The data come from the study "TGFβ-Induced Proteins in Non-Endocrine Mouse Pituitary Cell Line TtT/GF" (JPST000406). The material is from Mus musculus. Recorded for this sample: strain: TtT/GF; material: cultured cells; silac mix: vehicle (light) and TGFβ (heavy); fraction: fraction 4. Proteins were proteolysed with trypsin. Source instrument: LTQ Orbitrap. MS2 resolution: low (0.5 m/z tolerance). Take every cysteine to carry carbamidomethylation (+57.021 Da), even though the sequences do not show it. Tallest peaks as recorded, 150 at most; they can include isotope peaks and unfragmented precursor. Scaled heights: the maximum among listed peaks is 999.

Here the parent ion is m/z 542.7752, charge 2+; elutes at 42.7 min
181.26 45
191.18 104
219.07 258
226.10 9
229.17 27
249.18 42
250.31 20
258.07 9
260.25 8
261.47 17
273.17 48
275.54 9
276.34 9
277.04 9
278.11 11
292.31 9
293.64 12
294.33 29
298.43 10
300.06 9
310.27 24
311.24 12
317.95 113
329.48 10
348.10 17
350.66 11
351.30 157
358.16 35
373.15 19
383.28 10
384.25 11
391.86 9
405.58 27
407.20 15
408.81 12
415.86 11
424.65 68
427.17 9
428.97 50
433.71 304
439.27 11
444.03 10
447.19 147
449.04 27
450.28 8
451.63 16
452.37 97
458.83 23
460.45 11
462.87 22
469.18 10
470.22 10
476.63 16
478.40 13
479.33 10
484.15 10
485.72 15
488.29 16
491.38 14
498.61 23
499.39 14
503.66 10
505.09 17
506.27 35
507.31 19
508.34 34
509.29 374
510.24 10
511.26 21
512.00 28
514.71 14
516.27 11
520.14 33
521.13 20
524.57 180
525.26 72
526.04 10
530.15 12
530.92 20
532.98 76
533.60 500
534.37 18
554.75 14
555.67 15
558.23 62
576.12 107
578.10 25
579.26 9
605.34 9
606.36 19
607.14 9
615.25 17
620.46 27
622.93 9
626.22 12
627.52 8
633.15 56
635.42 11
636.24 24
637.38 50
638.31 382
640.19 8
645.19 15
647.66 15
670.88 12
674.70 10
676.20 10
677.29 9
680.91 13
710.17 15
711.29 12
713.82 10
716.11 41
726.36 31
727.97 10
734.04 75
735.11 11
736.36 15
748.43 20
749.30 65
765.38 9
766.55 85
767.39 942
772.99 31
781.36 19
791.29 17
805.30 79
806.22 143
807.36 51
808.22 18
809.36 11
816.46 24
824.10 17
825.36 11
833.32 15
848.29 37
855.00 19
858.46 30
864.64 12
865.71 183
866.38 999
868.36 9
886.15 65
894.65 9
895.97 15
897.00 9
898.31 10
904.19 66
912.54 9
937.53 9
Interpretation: SMVEEGTGLR(+6) - secure
Modifications: a heavy SILAC label on R10
Error: +3.0 ppm
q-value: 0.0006
Source protein: Plectin (Plec, Q9QXS1)
Residues: 4597-4606
Organism: Mus musculus
Neutral mass: 1083.536 Da
Order not fixed by the main ion series: S1-M2
Ions assigned:
| m/z | ion |
|---|---|
| 181.26 | y1 |
| 294.33 | y2 |
| 351.30 | y3 |
| 452.37 | y4 |
| 509.29 | y5 |
| 638.31 | y6 |
| 767.39 | y7 |
| 866.38 | y8 |
| 433.71 | y8(2+) |
| 219.07 | b2 |
| 317.95 | b3 |
| 447.19 | b4 |
| 576.12 | b5 |
| 633.15 | b6 |
| 620.46 | y6-H2O |
| 749.30 | y7-H2O |
| 558.23 | b5-H2O |
| 191.18 | a2 |
| 533.60 | parent-H2O(2+) |
| 510.24 | y5+i |